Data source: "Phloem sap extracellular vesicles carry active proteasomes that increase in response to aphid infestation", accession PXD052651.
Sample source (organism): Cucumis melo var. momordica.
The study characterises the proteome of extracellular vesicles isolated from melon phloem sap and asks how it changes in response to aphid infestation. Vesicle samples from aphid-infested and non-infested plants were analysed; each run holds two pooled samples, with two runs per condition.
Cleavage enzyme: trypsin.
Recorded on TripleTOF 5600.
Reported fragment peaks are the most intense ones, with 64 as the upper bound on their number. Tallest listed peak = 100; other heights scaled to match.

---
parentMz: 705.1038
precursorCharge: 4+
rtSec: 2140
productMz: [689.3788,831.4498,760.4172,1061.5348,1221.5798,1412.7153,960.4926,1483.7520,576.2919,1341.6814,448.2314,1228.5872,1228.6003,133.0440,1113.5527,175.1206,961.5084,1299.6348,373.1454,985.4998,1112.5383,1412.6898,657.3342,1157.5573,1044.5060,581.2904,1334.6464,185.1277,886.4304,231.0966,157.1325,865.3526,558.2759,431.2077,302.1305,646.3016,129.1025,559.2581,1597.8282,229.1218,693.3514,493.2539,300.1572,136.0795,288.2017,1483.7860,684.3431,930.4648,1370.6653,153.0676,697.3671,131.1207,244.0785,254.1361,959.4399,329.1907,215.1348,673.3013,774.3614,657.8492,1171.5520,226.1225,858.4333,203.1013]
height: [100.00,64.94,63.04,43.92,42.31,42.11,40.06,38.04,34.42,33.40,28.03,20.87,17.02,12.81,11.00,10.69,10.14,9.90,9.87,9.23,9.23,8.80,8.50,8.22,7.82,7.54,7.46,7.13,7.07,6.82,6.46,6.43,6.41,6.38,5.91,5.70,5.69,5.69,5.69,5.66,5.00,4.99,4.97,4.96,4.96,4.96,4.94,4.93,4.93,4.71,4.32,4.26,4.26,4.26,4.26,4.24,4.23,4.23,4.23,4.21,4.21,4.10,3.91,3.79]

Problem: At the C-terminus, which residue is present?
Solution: Arginine (R)

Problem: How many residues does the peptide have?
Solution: Number of residues: 26.

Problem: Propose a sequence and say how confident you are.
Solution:
1) IAKDTHGYVGADLAALC[Carbamidomethyl]TEAALQC[Carbamidomethyl]IR (99%)

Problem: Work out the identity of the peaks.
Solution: 175.1206 (y1), 288.2017 (y2), 448.2314 (y3), 576.2919 (y4), 689.3788 (y5), 760.4172 (y6), 831.4498 (y7), 960.4926 (y8), 1061.5348 (y9), 1221.5798 (y10), 1334.6464 (y11), 185.1277 (b2), 886.4304 (b8), 985.4998 (b9), 493.2539 (b9 2+), 1113.5527 (b11), 1228.6003 (b12), 1341.6814 (b13), 1412.7153 (b14), 1483.7520 (b15), 431.2077 (y3-NH3), 559.2581 (y4-NH3), 1044.5060 (y9-NH3), 1112.5383 (b22-H2O 2+), 157.1325 (a2), 203.1013 (internal TE-CO), 231.0966 (internal TE), 300.1572 (internal ADL), 133.0440 (imm(C(cam)))

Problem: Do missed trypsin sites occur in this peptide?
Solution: Missed cleavage count: 1; located after K3.

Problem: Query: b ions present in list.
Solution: b2, b8, b9, b11, b12, b13, b14 and b15.